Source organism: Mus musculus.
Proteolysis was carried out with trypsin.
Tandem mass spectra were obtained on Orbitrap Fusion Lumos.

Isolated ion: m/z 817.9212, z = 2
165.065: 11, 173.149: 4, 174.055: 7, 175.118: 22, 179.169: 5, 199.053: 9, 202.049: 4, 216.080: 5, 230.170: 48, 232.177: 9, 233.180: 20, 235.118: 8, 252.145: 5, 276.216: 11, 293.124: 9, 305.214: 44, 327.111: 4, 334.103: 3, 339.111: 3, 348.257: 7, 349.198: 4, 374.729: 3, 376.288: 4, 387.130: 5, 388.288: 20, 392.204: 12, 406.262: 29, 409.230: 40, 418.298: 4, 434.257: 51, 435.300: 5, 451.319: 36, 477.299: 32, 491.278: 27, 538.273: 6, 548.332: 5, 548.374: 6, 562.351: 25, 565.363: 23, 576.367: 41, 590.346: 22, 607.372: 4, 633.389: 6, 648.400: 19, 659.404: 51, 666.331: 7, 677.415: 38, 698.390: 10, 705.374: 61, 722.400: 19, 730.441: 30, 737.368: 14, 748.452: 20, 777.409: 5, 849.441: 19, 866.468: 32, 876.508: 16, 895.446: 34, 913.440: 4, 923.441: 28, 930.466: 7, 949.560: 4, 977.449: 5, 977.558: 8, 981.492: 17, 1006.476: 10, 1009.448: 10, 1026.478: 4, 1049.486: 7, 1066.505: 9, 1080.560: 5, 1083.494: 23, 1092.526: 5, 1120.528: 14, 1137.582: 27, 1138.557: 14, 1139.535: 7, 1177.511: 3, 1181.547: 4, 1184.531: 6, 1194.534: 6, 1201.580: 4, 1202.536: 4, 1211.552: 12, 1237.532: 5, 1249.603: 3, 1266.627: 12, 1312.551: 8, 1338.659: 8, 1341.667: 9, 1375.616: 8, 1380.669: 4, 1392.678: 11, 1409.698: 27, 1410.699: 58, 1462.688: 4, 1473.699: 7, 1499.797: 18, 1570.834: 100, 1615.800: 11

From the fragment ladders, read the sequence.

The 2+ precursor ion, m/z 817.9212, has neutral mass 1633.828 Da.

For the y series, read from the C-terminus and start from water plus a proton (19.018):
y1 451.319: +432.301 = K(+304.21)
y2 565.363: +114.044 = N
y ion 930.466: +365.103 = an unassigned stretch
y ion 1201.580: +271.114 = maybe D + R; order not shown
Spacing between the final y ion and MH+: 433.26 = E with the terminal +304.21

The b series is read from the N-terminus and starts from a proton (1.007):
b1 434.257: +433.250 = E with the terminal +304.21
b2 491.278: +57.021 = G
b3 590.346: +99.068 = V
b4 705.374: +115.028 = D
b ion 923.441: +218.067 = maybe A + M(+15.99), or M + S; order not shown
b ion 1184.531: +261.090 = maybe M(+15.99) + N; order not shown
Beyond the last b ion, up to the whole peptide (MH+, less water): 432.29 = K(+304.21)

Given the precursor mass, the b ion at 923.441 and the y ion at 565.363 break bonds that are 147.04 apart: M(+15.99)

From these steps alone: (+304.21)-EGVD[218.067 Da]M(+15.99)NK(+304.21).

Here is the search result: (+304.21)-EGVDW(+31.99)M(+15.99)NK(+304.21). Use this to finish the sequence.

The gap of 218.067 is W(+31.99), calculated 218.069.
Peptide mass: 1633.827 Da (calculated).

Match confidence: 90%
Peak annotations: 305.214 -> cleaved tag, 406.262 -> a_1, 434.257 -> b_1, 451.319 -> y_1, 491.278 -> b_2, 548.332 -> y_2-NH3, 562.351 -> a_3, 565.363 -> y_2, 590.346 -> b_3, 648.400 -> y_3-CH4SO, 705.374 -> b_4, 866.468 -> y_4-CH4SO, 895.446 -> a_5, 913.440 -> y_4-NH3, 923.441 -> b_5, 930.466 -> y_4, 981.492 -> y_5-CH4SO, 1006.476 -> b_6-CH4SO, 1080.560 -> y_6-CH4SO, 1120.528 -> b_7-CH4SO, 1137.582 -> y_7-CH4SO, 1184.531 -> b_7, 1201.580 -> y_7